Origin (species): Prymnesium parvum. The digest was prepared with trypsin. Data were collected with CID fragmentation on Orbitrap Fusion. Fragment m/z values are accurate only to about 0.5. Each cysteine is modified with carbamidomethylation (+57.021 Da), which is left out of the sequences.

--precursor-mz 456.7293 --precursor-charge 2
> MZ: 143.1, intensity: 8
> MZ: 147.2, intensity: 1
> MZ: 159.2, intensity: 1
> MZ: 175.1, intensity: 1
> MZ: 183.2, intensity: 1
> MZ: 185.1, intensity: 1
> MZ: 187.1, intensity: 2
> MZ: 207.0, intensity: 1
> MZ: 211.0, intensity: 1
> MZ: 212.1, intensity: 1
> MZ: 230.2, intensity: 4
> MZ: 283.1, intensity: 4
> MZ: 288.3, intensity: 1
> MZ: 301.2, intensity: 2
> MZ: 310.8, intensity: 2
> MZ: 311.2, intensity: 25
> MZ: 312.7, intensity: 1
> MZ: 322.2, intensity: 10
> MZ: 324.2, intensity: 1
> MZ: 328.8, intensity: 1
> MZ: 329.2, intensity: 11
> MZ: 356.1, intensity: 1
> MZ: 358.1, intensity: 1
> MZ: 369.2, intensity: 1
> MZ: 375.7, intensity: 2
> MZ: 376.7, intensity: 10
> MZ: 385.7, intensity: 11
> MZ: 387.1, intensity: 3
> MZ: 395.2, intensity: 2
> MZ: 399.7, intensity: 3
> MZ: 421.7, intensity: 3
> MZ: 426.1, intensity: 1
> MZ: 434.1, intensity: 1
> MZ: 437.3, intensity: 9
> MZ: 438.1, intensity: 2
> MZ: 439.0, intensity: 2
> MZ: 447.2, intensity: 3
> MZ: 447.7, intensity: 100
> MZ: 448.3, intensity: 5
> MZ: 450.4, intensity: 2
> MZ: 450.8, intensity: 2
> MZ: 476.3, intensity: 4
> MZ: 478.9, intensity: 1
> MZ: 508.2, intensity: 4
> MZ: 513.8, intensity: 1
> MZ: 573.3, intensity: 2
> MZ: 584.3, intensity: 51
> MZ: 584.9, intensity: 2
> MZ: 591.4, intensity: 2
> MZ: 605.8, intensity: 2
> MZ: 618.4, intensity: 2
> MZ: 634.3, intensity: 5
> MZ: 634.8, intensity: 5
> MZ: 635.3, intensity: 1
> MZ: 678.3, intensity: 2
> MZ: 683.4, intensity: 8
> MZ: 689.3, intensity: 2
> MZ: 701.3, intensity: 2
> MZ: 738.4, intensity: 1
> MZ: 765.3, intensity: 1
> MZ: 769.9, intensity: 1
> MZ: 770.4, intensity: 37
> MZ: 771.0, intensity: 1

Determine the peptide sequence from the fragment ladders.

The precursor ion at m/z 456.7293 carries charge 2+, so its neutral mass is 911.444 Da.

Stepping through the y ions from the C-terminus, beginning from water plus a proton (19.018):
y2 322.2: +303.2 = a gap (could be F + R, or M(+15.99) + R, in either order)
y3 437.3: +115.1 = D
y4 584.3: +147.0 = F
y5 683.4: +99.1 = V
y6 770.4: +87.0 = S
Going from the last y ion to the whole peptide (MH+): 142.1 = perhaps A + A

b ladder as read from the N-terminus, with a proton (1.007) as the base:
b2 143.1: +142.1 = perhaps A + A
b3 230.2: +87.1 = S
b4 329.2: +99.0 = V
b5 476.3: +147.1 = F
b6 591.4: +115.1 = D
Beyond the last b ion, up to the whole peptide (MH+, less water): 303.0 = a gap (could be F + R, or M(+15.99) + R, in either order)

Sequence with mass gaps: <gap 142.1>SVFD<gap 303.2>.

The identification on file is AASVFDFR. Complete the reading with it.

142.1 = AA (calculated 142.074)
303.2 = FR (calculated 303.170)
The whole peptide comes to 911.450 Da, against 911.444 measured.

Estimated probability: 99%
Fragment assignments: 322.2 (y2 +FR), 437.3 (y3 +D), 584.3 (y4 +F), 683.4 (y5 +V), 770.4 (y6 +S), 385.7 (y6++), 143.1 (b2 +AA), 230.2 (b3 +S), 329.2 (b4 +V), 476.3 (b5 +F), 591.4 (b6 +D), 376.7 (y6-H2O++), 311.2 (b4-H2O), 573.3 (b6-H2O), 301.2 (a4), 447.7 (precursor-H2O++), 438.1 (y3 13C)